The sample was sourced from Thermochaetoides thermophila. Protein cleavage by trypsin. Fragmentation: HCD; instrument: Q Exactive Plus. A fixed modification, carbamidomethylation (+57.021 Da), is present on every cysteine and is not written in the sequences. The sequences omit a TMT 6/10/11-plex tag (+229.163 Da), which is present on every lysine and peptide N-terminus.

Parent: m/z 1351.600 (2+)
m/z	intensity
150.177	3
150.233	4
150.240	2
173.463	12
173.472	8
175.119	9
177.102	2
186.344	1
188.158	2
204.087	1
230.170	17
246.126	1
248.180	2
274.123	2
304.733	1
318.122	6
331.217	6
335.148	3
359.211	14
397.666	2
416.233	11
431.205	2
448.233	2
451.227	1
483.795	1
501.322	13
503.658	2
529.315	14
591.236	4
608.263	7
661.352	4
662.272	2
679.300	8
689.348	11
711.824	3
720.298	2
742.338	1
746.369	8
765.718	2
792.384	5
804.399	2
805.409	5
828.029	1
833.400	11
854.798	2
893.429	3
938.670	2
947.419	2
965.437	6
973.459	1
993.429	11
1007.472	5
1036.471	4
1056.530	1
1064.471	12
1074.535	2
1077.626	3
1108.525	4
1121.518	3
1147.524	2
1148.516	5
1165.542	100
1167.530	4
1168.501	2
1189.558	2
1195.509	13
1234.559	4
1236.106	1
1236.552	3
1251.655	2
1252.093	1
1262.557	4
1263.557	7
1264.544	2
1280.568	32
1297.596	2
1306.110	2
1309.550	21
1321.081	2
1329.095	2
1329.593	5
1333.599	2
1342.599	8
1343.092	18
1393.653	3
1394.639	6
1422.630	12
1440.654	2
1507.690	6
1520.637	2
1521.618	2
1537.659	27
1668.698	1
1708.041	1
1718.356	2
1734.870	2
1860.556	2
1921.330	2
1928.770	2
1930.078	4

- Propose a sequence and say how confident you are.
  EGICGSCAMNIN[Deamidated]GTNTLACLCR
Estimated confidence: 0.99

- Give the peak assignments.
  175.119 → y1
230.170 → cleaved tag
246.126 → internal-IC-CO
274.123 → internal-IC
318.122 → y2-NH3
331.217 → a1
335.148 → y2
359.211 → b1
416.233 → b2
431.205 → y3-NH3
448.233 → y3
501.322 → a3
529.315 → b3
591.236 → y4-NH3
608.263 → y4
661.352 → a4
662.272 → y5-NH3
679.300 → y5
689.348 → b4
746.369 → b5
792.384 → y6
805.409 → a6
833.400 → b6
893.429 → y7
965.437 → a7
993.429 → b7
1007.472 → y8
1036.471 → a8
1064.471 → b8
1108.525 → y9
1147.524 → y10-H2O
1148.516 → y10-NH3
1165.542 → y10
1195.509 → b9
1262.557 → y11-H2O
1280.568 → y11
1309.550 → b10
1342.599 → p-H2O²⁺
1343.092 → p-NH3²⁺
1393.653 → y12
1394.639 → a11
1422.630 → b11
1507.690 → y13
1520.637 → b12-NH3
1537.659 → b12

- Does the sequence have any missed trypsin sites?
  There are none.

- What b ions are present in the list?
  b1, b2, b3, b4, b5, b6, b7, b8, b9, b10, b11 and b12.

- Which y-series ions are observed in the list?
  y1, y2, y3, y4, y5, y6, y7, y8, y9, y10, y11, y12 and y13.